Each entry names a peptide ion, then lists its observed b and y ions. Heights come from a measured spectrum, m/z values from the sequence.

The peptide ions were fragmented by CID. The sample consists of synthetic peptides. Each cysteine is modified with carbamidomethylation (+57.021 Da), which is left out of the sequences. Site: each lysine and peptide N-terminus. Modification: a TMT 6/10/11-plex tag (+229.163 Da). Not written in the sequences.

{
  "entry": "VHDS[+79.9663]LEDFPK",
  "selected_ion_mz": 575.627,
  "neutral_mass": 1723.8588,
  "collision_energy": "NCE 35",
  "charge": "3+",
  "MZ": [237.168, 310.702, 329.239, 368.216, 374.665, 376.276, 431.207, 432.737, 466.298, 473.328, 489.279, 495.728, 553.242, 581.324, 620.397, 626.776, 675.302, 698.821, 735.424, 748.323, 864.466, 977.551, 1105.476, 1252.545],
  "h": [0.050, 0.040, 0.010, 0.040, 0.020, 0.180, 0.020, 0.080, 0.020, 0.910, 0.070, 0.360, 1.000, 0.020, 0.190, 0.410, 0.090, 0.010, 0.150, 0.020, 0.040, 0.080, 0.020, 0.010],
  "assignment": ["y2(2+)", "y3(2+)", "b1", "y4(2+)", "b4(2+)", "y1", "b5(2+)", "y5(2+)", "b2", "y2", "y6(2+)", "b6(2+)", "b7(2+)", "b3", "y3", "b8(2+)", "b9(2+)", "y9(2+)", "y4", "b4", "y5", "y6", "b7", "b8"]
}

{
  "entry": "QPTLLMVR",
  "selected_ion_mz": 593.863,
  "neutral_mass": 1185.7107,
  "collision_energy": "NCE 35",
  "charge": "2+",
  "MZ": [175.119, 274.187, 358.229, 405.228, 518.312, 556.329, 631.396, 669.413, 732.444, 782.497, 829.496, 913.538, 1012.606],
  "h": [0.050, 0.010, 0.450, 0.020, 0.030, 0.040, 0.020, 0.150, 0.020, 0.240, 1.000, 0.220, 0.130],
  "assignment": ["y1", "y2", "b1", "y3", "y4", "b3", "y5", "b4", "y6", "b5", "y7", "b6", "b7"]
}

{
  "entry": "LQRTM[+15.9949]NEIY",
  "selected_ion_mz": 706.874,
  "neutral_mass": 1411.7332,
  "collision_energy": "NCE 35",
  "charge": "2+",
  "MZ": [295.165, 343.254, 438.252, 471.313, 495.274, 559.795, 616.337, 627.414, 685.286, 942.435, 1070.494, 1118.583],
  "h": [0.016, 0.049, 0.033, 0.033, 0.049, 0.508, 1.000, 0.033, 0.082, 0.016, 0.049, 0.033],
  "assignment": ["y2", "b1", "b5(2+)", "b2", "b6(2+)", "b7(2+)", "b8(2+)", "b3", "y5", "y7", "y8", "b7"]
}

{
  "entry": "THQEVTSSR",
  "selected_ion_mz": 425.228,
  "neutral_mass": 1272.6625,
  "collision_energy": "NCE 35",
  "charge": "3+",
  "MZ": [175.119, 234.642, 262.151, 275.153, 298.671, 331.218, 349.183, 363.193, 403.704, 412.727, 450.231, 463.251, 468.277, 472.233, 549.299, 550.283, 596.335, 678.342, 725.378, 806.400],
  "h": [0.030, 0.050, 0.030, 0.020, 0.360, 0.060, 0.270, 1.000, 0.190, 0.370, 0.590, 0.050, 0.660, 0.020, 0.470, 0.110, 0.020, 0.250, 0.020, 0.020],
  "assignment": ["y1", "b2(2+)", "y2", "y5(2+)", "b3(2+)", "b1", "y3", "b4(2+)", "y7(2+)", "b5(2+)", "y4", "b6(2+)", "b2", "y8(2+)", "y5", "b8(2+)", "b3", "y6", "b4", "y7"]
}

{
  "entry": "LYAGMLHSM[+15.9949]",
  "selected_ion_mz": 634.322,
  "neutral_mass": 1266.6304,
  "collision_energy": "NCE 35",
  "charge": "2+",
  "MZ": [390.144, 508.283, 551.799, 765.417, 878.501, 1015.560],
  "h": [0.143, 0.571, 1.000, 0.214, 0.714, 0.143],
  "assignment": ["y3", "b7(2+)", "b8(2+)", "b5", "b6", "b7"]
}

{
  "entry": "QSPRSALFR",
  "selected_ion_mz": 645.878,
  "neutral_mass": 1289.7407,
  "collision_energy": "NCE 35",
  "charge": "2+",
  "MZ": [253.658, 322.187, 349.711, 358.229, 375.224, 393.227, 423.751, 428.746, 435.271, 445.261, 467.267, 485.288, 506.309, 542.314, 558.822, 593.341, 698.415, 749.442, 785.447, 846.494, 856.484, 933.526, 969.568, 1116.636],
  "h": [0.016, 0.062, 0.062, 0.438, 0.078, 0.047, 0.094, 0.078, 0.062, 0.375, 0.109, 0.266, 0.188, 0.062, 0.688, 0.391, 0.219, 0.016, 0.062, 0.219, 0.078, 0.141, 0.156, 1.000],
  "assignment": ["y4(2+)", "y2", "b4(2+)", "b1", "y6(2+)", "b5(2+)", "y7(2+)", "b6(2+)", "y3", "b2", "y8(2+)", "b7(2+)", "y4", "b3", "b8(2+)", "y5", "b4", "y6", "b5", "y7", "b6", "y8", "b7", "b8"]
}

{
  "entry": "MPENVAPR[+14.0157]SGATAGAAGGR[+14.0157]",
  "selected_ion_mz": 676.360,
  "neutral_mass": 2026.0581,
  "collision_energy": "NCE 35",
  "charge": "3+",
  "MZ": [361.211, 502.273, 569.816, 573.310, 578.813, 587.306, 613.332, 614.331, 663.865, 701.349, 720.887, 727.885, 745.395, 763.403, 785.408, 791.914, 800.417, 802.417, 827.433, 833.935, 862.951, 871.455, 889.449, 891.462, 919.973, 968.507],
  "h": [0.140, 0.030, 0.070, 0.040, 0.050, 0.060, 0.010, 0.040, 0.020, 0.090, 0.120, 0.020, 0.020, 0.020, 0.020, 0.070, 0.070, 0.070, 0.090, 1.000, 0.070, 0.160, 0.100, 0.080, 0.140, 0.010],
  "assignment": ["b1", "y6", "b8(2+)", "y7", "y13(2+)", "b3", "b9(2+)", "y14(2+)", "y15(2+)", "b4", "y16(2+)", "b12(2+)", "y9", "b13(2+)", "y17(2+)", "b14(2+)", "b5", "y10", "b15(2+)", "y18(2+)", "b16(2+)", "b6", "y11", "b17(2+)", "b18(2+)", "b7"]
}

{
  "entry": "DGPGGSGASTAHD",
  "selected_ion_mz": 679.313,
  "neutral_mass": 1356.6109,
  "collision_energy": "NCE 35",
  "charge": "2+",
  "MZ": [271.104, 342.141, 345.197, 373.159, 402.219, 443.188, 499.271, 507.218, 530.221, 556.293, 601.258, 612.794, 613.314, 658.279, 700.346, 757.368, 802.333, 828.405, 859.354, 915.437, 956.407, 1013.428, 1016.485, 1087.522],
  "h": [0.370, 0.050, 0.270, 0.020, 0.060, 0.090, 0.140, 0.010, 0.070, 0.160, 0.380, 1.000, 0.900, 0.560, 0.070, 0.090, 0.060, 0.230, 0.030, 0.120, 0.020, 0.270, 0.150, 0.690],
  "assignment": ["y2", "y3", "b1", "y8(2+)", "b2", "y4", "b3", "y12(2+)", "y5", "b4", "y6", "b12(2+)", "b5", "y7", "b6", "b7", "y9", "b8", "y10", "b9", "y11", "y12", "b10", "b11"]
}